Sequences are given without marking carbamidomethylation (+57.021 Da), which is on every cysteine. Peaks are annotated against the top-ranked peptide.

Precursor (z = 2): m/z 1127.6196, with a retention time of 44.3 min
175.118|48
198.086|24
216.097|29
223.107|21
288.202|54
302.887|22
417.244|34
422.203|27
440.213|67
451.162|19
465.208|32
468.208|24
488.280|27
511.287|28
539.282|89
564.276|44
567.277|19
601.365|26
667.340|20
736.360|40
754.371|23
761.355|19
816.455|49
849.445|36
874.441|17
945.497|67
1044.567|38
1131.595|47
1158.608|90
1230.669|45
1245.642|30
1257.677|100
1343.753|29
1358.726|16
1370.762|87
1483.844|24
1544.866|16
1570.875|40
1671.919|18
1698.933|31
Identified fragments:
mz,ion
175.12,y_1
288.20,y_2
417.24,y_3
488.28,y_4
601.37,y_5
816.46,y_7
945.50,y_8
1044.57,y_9
1131.60,y_10
1230.67,y_11
1343.75,y_12
1671.92,y_15
Rank 1: QLNQVQSLIVSVESQLAEIR
ID confidence: 0.99
Modified residues: none | Share of listed intensity explained: 32% | Observed mass: 2253.225 Da | Peptide ends: one end was not made by the enzyme | Residues whose order the peaks leave open: Q1-V5, Q6-L8, S14-Q15

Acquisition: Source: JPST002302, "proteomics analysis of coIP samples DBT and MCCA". The sample was prepared from Mus musculus. Experimental condition: genotype: wild type; treatment: anti-MCCA antibody pull-down. Proteins were cut into peptides with trypsin. Which instrument and fragmentation? Q Exactive and HCD.